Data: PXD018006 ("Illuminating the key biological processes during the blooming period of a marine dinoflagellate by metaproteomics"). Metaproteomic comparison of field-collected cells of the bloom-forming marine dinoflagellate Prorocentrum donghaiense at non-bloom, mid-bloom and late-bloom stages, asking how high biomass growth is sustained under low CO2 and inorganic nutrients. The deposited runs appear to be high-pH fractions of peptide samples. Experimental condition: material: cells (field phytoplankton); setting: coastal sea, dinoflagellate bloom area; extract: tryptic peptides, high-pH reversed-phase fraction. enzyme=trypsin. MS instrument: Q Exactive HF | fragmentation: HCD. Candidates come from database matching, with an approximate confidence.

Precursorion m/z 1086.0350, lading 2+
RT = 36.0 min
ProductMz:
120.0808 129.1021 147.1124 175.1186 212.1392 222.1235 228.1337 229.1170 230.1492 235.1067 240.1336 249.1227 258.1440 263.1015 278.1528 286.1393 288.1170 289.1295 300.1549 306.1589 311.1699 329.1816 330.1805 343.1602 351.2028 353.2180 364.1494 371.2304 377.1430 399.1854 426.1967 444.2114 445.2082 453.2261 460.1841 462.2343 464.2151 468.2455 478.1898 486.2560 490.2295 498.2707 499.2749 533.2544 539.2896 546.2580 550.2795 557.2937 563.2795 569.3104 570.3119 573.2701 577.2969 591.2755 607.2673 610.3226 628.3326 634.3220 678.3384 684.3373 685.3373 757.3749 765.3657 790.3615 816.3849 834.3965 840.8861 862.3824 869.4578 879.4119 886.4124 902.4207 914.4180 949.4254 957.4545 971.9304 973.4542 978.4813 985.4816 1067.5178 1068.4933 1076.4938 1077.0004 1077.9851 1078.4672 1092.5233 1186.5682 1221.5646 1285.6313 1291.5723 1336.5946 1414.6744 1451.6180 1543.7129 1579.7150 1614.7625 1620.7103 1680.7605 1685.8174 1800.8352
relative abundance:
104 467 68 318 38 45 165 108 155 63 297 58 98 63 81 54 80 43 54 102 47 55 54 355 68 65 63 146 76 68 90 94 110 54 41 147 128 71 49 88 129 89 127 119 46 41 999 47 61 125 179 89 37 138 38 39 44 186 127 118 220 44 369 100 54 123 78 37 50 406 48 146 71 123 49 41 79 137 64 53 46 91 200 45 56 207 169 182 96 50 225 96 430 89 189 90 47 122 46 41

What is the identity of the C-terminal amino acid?
K, that is, lysine.

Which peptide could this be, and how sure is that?
EKIDAAEEVVNAHMGLGEMK (90%)

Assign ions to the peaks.
y1 147.1124, y2 278.1528, y4 464.2151, y5 577.2969, y6 634.3220, y7 765.3657, y8 902.4207, y9 973.4542, y11 1186.5682, y12 1285.6313, y13 1414.6744, y14 1543.7129, y15 1614.7625, y16 1685.8174, y17 1800.8352, y18++ 957.4545, b2 258.1440, b3 371.2304, b4 486.2560, b5 557.2937, b6 628.3326, b7 757.3749, b8 886.4124, b9 985.4816, y1-H2O 129.1021, y16-H2O++ 834.3965, b2-H2O 240.1336, b3-H2O 353.2180, b4-H2O 468.2455, b5-H2O 539.2896, b6-H2O 610.3226, b10-NH3 1067.5178, a2 230.1492, int GLG 228.1337, int IDA 300.1549

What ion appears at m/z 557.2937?
m/z 557.2937, ion b5, the first 5 residues (EKIDA), charge 1+.

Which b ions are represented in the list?
b2, b3, b4, b5, b6, b7, b8 and b9.